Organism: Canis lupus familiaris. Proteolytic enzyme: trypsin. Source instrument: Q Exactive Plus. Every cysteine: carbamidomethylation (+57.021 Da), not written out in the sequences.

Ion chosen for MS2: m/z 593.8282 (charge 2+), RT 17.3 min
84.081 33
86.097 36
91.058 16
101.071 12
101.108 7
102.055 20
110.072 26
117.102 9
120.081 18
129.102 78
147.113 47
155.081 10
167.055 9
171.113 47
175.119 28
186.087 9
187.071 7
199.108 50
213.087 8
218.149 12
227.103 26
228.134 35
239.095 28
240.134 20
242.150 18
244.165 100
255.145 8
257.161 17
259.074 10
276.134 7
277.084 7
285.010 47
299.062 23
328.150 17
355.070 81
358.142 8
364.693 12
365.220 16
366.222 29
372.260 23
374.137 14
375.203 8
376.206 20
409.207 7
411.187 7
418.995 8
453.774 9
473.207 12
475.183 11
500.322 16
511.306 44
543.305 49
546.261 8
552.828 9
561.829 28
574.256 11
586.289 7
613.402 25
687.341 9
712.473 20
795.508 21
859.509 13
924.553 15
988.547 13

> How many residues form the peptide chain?
Length: 10 residues.

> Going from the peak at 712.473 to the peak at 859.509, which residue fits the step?
For a gap of 147.036, the match is methionine (M) with oxidation, with residue mass 147.035.

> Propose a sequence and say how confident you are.
TPEM(+15.99)VIQKPK
Confidence in the match: 0.99

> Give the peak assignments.
mz,ion
84.08,imm(K-NH3)
86.10,imm(L/I)
101.07,imm(Q)
101.11,imm(K)
102.06,imm(E)
129.10,y1-H2O
147.11,y1
171.11,a2
199.11,b2
244.17,y2
328.15,b3
372.26,y3
374.14,int. PEM(+15.99)
411.19,b4-CH4SO
473.21,int. PEM(+15.99)V
475.18,b4
500.32,y4
511.31,y9-CH4SO 2+
543.31,y9 2+
546.26,a5
561.83,parent-CH4SO 2+
574.26,b5
586.29,int. PEM(+15.99)VI
613.40,y5
687.34,b6
712.47,y6
795.51,y7-CH4SO
859.51,y7
924.55,y8-CH4SO
988.55,y8

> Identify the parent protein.
AHNAK nucleoprotein (AHNAK, A0A8C0MJ24), residues 496 to 505 (other genes whose proteins hold it: 1).

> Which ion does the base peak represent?
m/z 244.165, ion y2, the last 2 residues (PK), charge 1+.

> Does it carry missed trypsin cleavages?
The peptide contains none.

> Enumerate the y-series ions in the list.
y1, y2, y3, y4, y5, y6, y7, y8 and y9.